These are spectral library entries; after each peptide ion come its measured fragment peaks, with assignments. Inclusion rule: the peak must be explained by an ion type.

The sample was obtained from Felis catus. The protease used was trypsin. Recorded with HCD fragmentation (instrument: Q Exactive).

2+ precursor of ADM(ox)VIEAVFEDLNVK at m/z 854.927
120.081   42 = immonium F
129.102   25 = y1-H2O
147.113   19 = y1
219.116   10 = internal M(ox)V-CO
247.110   8 = internal M(ox)V
263.070   19 = internal DM(ox)
334.107   100 = b3
360.225   23 = y3
405.180   25 = a4
433.177   51 = b4
473.309   20 = y4
588.338   10 = y5
717.375   21 = y6
864.442   34 = y7
963.508   27 = y8
1034.550   33 = y9
1163.584   54 = y10
1276.667   26 = y11
Posterior probability: 99%

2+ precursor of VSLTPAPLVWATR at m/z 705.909
159.092   5 = immonium W
159.113   5 = a2
169.097   15 = b2-H2O
173.091   4 = internal AT
173.129   6 = internal SL-CO
175.119   10 = y1
187.108   17 = b2
187.144   6 = internal LT-CO
201.123   9 = internal SL
211.144   5 = internal PL
215.139   15 = internal LT
270.145   7 = internal TPA
282.181   30 = b3-H2O
284.160   8 = internal SLT-H2O
300.192   6 = b3
302.172   12 = internal SLT
383.228   9 = b4-H2O
401.240   13 = b4
421.748   17 = y7 2+
505.792   6 = y9 2+
533.284   7 = y4
556.316   4 = y10 2+
632.355   6 = y5
842.487   29 = y7
913.521   6 = y8
1010.577   100 = y9
1111.620   9 = y10
Posterior probability: 99%